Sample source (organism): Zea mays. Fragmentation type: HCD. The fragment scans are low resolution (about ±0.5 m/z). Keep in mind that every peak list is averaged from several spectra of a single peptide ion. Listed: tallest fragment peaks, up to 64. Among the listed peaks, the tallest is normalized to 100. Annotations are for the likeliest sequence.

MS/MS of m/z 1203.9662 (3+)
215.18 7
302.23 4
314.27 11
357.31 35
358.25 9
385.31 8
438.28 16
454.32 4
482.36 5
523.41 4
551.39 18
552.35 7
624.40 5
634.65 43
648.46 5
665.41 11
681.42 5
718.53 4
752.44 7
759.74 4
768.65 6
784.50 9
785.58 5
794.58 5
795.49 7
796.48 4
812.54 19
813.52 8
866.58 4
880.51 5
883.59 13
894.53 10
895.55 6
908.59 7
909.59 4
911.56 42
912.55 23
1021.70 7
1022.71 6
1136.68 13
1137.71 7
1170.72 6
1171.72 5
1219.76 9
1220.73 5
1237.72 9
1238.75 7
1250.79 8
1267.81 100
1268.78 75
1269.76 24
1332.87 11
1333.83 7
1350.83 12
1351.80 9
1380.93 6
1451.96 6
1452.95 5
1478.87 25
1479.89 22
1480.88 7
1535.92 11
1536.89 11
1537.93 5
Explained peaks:
215.18	b2
302.23	y5^2+
314.27	b3
357.31	y3
358.25	y3 isotope
385.31	b4
634.65	y11^2+
768.65	b15^2+
812.54	y7-18
908.59	b9
909.59	b9 isotope
1021.70	b10
1136.68	b11
1137.71	b11 isotope
1170.72	y10
1171.72	y10 isotope
1219.76	b12-18
1237.72	b12 or y22^2+
1250.79	y11-17
1267.81	y11
1268.78	y11 isotope
1332.87	b13-18
1333.83	b13-18 isotope
1350.83	b13
1380.93	y12
1451.96	y13
1452.95	y13 isotope
1478.87	b14
1479.89	b14 isotope
1535.92	b15
1536.89	b15 isotope
Candidate: TLVAIGTHDLDTLQGPFSYEALPPNEINFVPLK - 0.99
Mods: none
Matched intensity: 63%
Bonds covered: 15 of 32